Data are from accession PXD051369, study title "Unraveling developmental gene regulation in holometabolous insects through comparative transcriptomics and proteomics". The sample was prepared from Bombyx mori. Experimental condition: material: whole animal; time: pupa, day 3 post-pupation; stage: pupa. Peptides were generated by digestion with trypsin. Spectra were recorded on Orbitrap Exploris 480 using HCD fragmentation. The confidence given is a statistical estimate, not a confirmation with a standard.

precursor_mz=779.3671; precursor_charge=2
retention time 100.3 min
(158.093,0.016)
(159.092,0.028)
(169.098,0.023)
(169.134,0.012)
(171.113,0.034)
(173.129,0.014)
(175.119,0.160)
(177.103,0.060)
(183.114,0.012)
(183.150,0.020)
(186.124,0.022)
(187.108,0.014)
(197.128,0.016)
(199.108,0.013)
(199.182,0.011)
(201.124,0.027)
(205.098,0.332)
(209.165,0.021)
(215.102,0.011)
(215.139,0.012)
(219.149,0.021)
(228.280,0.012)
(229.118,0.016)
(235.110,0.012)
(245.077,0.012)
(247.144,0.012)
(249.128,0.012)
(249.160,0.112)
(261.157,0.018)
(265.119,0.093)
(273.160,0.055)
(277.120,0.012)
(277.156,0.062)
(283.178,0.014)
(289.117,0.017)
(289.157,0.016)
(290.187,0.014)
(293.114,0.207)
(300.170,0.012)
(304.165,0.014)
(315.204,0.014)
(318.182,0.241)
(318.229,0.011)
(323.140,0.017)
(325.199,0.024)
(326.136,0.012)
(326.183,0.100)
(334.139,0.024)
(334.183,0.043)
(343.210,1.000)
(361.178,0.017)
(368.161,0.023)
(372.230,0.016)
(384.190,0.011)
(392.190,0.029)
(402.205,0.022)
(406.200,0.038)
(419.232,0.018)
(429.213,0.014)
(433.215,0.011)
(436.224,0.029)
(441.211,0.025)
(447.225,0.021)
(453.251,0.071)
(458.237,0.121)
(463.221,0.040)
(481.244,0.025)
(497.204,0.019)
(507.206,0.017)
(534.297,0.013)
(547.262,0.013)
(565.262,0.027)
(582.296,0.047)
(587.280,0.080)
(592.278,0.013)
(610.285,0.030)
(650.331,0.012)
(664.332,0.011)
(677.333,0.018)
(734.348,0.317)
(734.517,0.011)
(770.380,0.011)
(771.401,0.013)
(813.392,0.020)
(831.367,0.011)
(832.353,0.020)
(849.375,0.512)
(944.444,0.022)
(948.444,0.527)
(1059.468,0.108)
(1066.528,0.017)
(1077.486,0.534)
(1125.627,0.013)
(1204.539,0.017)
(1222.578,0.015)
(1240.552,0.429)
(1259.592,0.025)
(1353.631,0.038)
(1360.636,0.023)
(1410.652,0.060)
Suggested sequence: FGLYEVDFEDPAR, near certain, 99%
Mods: none | Error: +3.2 ppm | Intensity explained: 85% | Bonds covered: 11 of 12 | Source protein: Myrosinase 1-like (A0A8R2C5V9) | Position in protein: 457-469 | Neutral mass: 1556.720 Da
Peak annotations: 175.12: y1 +R | 343.21: y3 +PA | 458.24: y4 +D | 587.28: y5 +E | 734.35: y6 +F | 849.38: y7 +D | 948.44: y8 +V | 1077.49: y9 +E | 1240.55: y10 +Y | 1353.63: y11 +L | 1410.65: y12 +G | 205.10: b2 +FG | 318.18: b3 +L | 481.24: b4 +Y | 610.29: b5 +E | 158.09: y1-17 | 325.20: y3-18 | 326.18: y3-17 | 441.21: y4-17 | 831.37: y7-18 | 832.35: y7-17 | 1059.47: y9-18 | 300.17: b3-18 | 592.28: b5-18 | 177.10: a2 | 290.19: a3 | 453.25: a4 | 582.30: a5 | 169.10: internal PA | 171.11: internal GL | 187.11: internal VD-28 | 201.12: internal EV-28 | 215.10: internal VD | 229.12: internal EV | 245.08: internal ED | 249.16: internal LY-28 | 265.12: internal YE-28 | 277.12: internal FE | 277.16: internal LY | 293.11: internal YE | 406.20: internal LYE | 463.22: internal GLYE | 507.21: internal YEVD